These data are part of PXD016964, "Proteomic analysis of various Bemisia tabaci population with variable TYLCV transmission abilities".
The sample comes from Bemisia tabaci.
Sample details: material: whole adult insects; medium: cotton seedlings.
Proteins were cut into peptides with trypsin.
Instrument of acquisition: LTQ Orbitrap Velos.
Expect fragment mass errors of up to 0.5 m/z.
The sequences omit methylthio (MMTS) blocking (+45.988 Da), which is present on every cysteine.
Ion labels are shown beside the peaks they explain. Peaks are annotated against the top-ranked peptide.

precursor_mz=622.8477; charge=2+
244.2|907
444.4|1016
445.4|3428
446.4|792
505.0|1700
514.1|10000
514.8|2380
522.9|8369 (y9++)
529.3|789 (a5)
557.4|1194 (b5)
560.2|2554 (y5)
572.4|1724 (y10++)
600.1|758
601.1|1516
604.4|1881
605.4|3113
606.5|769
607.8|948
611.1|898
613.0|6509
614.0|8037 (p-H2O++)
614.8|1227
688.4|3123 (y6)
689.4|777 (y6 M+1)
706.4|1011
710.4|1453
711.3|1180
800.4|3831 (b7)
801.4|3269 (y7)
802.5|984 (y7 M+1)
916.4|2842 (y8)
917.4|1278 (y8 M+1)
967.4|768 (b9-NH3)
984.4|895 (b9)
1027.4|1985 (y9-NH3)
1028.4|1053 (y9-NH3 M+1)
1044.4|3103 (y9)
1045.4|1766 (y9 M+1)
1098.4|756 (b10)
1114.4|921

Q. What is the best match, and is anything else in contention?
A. TVQDLKDLANK - 0.99

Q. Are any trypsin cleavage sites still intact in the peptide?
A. 1 found, after K6.

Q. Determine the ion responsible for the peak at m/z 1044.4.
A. The peak at m/z 1044.4 comes from y9, that is, the last 9 residues (QDLKDLANK), charge 1+.

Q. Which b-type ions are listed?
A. b5, b7, b9 and b10.

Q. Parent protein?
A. transketolase (BEMITA_LOCUS270, A0A7S5HFX9), residues 11 to 21.